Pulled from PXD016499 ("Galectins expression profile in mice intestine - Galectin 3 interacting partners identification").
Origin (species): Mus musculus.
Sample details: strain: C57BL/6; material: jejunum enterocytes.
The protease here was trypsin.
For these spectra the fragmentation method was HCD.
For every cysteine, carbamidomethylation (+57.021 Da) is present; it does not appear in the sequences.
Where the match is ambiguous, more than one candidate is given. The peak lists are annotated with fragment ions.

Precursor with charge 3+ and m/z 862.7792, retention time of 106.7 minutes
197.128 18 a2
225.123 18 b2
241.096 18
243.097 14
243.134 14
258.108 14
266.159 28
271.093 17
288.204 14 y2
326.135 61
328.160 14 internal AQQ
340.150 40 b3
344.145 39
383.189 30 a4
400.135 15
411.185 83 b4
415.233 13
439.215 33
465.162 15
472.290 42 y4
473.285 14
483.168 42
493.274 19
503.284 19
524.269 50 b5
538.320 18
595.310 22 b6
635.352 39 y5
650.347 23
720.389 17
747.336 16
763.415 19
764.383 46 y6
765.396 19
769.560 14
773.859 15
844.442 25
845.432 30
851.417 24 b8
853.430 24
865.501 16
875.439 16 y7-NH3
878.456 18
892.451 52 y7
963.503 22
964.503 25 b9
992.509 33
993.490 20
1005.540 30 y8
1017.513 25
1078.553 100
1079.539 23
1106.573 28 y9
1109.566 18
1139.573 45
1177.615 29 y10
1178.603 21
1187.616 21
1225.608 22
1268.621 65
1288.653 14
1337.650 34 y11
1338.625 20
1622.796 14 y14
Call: [Gln->pyro-Glu]-QLDALAQQIATLCATLQEYPSIR
Confidence: very strong, 99%
Calculated monoisotopic mass: 2585.3159 Da
Intensity explained: 38%
Cleavages seen: 16 of 22
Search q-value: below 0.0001
Organism: Mus musculus
Measured neutral mass: 2585.316 Da